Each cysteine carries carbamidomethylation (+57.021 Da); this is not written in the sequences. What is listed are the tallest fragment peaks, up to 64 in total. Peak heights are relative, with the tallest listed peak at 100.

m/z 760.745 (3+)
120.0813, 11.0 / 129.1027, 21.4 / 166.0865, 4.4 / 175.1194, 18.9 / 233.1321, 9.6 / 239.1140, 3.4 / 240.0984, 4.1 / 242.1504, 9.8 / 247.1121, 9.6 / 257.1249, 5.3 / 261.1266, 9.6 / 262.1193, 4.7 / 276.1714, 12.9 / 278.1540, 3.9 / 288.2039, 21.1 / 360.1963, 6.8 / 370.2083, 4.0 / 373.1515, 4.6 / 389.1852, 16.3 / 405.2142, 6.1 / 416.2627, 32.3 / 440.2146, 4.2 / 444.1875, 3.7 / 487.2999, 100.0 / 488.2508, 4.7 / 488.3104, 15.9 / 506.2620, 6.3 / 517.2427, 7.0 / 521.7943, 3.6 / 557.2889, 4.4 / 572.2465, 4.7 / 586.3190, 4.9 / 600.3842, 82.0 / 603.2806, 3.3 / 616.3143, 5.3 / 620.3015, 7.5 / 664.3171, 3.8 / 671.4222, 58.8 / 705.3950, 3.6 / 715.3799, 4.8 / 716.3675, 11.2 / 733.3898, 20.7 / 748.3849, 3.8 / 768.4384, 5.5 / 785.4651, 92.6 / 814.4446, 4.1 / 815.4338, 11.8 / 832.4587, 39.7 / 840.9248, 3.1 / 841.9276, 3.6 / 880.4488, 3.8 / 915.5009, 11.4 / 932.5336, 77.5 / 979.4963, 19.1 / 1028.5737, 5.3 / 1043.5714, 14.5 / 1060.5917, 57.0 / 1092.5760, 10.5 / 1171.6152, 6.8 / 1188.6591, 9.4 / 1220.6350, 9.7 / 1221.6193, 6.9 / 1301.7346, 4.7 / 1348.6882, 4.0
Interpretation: FKETNLVM(+15.99)LQQFNALAQLR 99%
Molecular formula: C102H166N28O29S
Theoretical neutral mass: 2279.2096 Da
Observed mass: 2279.213 Da
Order not shown by the fragments: F1-K2
Ion assignments: y4 at 487.2999, y7 at 785.4651, y5 at 600.3842, y8 at 932.5336, y6 at 671.4222, y9 at 1060.5917, b7 at 832.4587, y3 at 416.2627, y2 at 288.2039, b6 at 733.3898, b8 at 979.4963, y1 at 175.1194, int M(+15.99)LQ at 389.1852, y9-NH3 at 1043.5714, b2 at 276.1714, b7-NH3 at 815.4338, y8-NH3 at 915.5009, b6-NH3 at 716.3675, immonium F at 120.0813, b9 at 1092.5760, int LQ at 242.1504, b10 at 1220.6350, int M(+15.99)L-CO at 233.1321, int M(+15.99)L at 261.1266, int VM(+15.99) at 247.1121, y10 at 1188.6591, b5 at 620.3015, int M(+15.99)LQQ at 517.2427, int LVM(+15.99) at 360.1963, y10-NH3 at 1171.6152, b4 at 506.2620, b3 at 405.2142, y7-NH3 at 768.4384, int QQ at 257.1249, b9-CH4SO at 1028.5737, y10-NH3^2 at 586.3190, b6-H2O at 715.3799, int FN at 262.1193, y11 at 1301.7346, b4-H2O at 488.2508, b7-H2O at 814.4446, int LQQ at 370.2083, b11 at 1348.6882, b12^2 at 748.3849, a6 at 705.3950, b5-NH3 at 603.2806, b14^2 at 840.9248

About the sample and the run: Origin (species): Homo sapiens. Protein cleavage by trypsin. Fragmentation = HCD.